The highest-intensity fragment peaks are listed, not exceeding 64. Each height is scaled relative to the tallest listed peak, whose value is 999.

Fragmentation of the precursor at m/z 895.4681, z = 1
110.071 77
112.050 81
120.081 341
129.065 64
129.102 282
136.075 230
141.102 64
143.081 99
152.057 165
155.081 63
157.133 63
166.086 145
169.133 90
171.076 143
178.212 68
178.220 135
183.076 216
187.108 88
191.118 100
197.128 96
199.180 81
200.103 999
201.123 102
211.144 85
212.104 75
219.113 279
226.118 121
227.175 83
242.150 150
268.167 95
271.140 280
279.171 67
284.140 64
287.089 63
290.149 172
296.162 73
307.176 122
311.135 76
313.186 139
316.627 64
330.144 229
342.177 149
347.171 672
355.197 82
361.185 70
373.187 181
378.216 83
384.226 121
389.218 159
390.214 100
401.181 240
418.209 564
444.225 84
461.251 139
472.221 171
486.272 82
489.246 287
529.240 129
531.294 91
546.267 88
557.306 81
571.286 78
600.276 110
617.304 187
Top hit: AQFAAQIF [high]
Modified residues: none
Molecular formula: C43H62N10O11
Precursor mass error: +1.0 ppm
Source protein: Bifunctional phosphoribosylaminoimidazole carboxylase/phosphoribosylaminoimidazole succinocarboxamide synthetase (PAICS, P22234)
Location: 384-391
Precursor neutral mass: 894.461 Da
Matched peaks: 120.081 immonium F, 166.086 y1, 200.103 b2, 271.140 int. AAQ, 279.171 y2, 290.149 int. FAA, 313.186 int. AQI, 347.171 b3, 384.226 int. AAQI, 389.218 y3-H2O, 390.214 a4, 401.181 b4-NH3, 418.209 b4, 461.251 a5, 472.221 b5-NH3, 489.246 b5, 600.276 b6-NH3, 617.304 b6

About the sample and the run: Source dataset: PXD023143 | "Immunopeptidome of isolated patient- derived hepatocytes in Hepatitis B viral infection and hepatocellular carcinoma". Origin (species): Homo sapiens. Experimental condition: extract: HLA-I bound peptides (immunoprecipitation). The experiment did not involve protease digestion of the sample. Acquisition details: instrument Orbitrap Fusion Lumos, fragmentation HCD.